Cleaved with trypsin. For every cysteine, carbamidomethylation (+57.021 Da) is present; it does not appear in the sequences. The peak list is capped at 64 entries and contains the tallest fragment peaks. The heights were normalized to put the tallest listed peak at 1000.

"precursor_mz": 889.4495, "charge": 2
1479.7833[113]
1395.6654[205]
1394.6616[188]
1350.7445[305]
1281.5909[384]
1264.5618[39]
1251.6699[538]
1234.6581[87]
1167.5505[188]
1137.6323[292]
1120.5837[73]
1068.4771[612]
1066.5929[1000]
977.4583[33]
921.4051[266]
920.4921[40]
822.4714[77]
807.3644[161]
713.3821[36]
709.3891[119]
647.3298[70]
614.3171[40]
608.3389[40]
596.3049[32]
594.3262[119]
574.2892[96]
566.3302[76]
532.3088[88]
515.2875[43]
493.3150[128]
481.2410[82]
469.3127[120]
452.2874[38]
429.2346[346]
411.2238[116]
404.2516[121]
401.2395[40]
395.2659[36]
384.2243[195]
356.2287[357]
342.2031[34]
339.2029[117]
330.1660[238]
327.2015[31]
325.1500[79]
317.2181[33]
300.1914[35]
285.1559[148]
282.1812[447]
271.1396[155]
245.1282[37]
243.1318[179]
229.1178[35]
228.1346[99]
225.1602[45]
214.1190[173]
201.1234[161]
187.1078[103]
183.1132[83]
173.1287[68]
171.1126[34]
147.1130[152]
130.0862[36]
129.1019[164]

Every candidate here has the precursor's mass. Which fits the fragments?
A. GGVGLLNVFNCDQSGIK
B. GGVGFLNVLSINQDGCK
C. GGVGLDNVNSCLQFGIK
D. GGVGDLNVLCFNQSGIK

(A)
Series b and y, matched ions: 14 for A, 4 for B, 6 for C and 6 for D.

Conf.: very strong, 99%
Fragment assignments: y1-H2O 129.1019, y1-NH3 130.0862, y1 147.1130, b3 214.1190, b4 271.1396, y3-NH3 300.1914, y3 317.2181, int(LNV) 327.2015, a5 356.2287, b5 384.2243, y4 404.2516, y5-NH3 515.2875, y5 532.3088, b7-NH3 594.3262, y6 647.3298, y7 807.3644, y8 921.4051, y9 1068.4771, y10 1167.5505, y11-NH3 1264.5618, y11 1281.5909, y12 1394.6616, y12 isotope 1395.6654